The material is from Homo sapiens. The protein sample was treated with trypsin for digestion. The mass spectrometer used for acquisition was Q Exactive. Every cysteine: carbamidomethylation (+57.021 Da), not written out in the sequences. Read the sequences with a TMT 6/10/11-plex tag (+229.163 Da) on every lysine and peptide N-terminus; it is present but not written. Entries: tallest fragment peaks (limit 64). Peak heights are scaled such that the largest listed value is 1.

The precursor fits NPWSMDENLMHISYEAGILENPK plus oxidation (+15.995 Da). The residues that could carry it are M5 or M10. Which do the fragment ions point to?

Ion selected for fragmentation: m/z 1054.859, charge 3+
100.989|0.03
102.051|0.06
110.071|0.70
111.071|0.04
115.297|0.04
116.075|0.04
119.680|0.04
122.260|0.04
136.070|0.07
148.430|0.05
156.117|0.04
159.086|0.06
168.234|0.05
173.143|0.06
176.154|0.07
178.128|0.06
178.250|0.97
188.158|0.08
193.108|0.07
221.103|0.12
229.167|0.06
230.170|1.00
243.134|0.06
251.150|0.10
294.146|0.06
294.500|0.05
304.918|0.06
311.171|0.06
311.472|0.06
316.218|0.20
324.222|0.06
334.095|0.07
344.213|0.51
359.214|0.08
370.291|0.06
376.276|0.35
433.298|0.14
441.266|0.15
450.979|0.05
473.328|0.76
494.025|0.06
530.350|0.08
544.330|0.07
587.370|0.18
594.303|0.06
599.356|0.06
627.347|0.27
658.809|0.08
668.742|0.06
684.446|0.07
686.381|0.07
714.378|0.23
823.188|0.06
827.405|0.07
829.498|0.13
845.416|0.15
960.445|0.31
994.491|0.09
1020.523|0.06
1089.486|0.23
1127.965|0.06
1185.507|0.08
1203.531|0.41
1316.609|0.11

NPWSMDENLM[+15.9949]HISYEAGILENPK, modified at M10. With the modification on M10 there is a fit to b6 at 960.445, b7 at 1089.486 and b8 at 1203.531; with it on M5 there is not.

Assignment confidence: 0.99
Peaks accounted for:
110.071: imm(H)
230.170: tag ion
243.134: int. LE
251.150: int. HI
316.218: a1
344.213: b1
376.276: y1
441.266: b2
473.328: y2
587.370: y3
599.356: a3
627.347: b3
686.381: a4
714.378: b4
827.405: b5-H2O
829.498: y5
845.416: b5
960.445: b6
1089.486: b7
1203.531: b8
1316.609: b9